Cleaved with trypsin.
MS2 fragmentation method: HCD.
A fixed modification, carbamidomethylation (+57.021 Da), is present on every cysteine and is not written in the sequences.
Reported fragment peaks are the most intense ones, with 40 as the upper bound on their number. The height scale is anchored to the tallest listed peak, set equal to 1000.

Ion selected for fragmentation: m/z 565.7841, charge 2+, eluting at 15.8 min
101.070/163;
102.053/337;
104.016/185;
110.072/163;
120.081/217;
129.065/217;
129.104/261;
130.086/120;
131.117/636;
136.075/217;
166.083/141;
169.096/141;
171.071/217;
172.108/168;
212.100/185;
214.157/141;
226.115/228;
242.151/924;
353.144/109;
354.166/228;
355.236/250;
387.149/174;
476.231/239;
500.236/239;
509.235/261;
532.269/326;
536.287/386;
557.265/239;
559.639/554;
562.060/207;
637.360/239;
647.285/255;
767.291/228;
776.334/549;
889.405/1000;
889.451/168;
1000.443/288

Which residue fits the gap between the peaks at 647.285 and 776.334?
Delta = 129.049; match: glutamate (E) (residue mass 129.043).

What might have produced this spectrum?
IQLEDWNGR
Confidence: 99%
Runners-up: none

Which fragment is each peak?
Imm-Q	101.070
a2	214.157
b2	242.151
b3	355.236
y8-H2O++	500.236
y8++	509.235
y4	532.269
p-NH3++	557.265
y5	647.285
y6	776.334
y7	889.405
y8-NH3	1000.443

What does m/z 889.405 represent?
The ion at m/z 889.405 is y7, corresponding to the last 7 residues (LEDWNGR), charge 1+.

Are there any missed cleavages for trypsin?
The peptide contains none.

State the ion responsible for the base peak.
You are looking at y7 at m/z 889.405, which corresponds to the last 7 residues (LEDWNGR), charge 1+.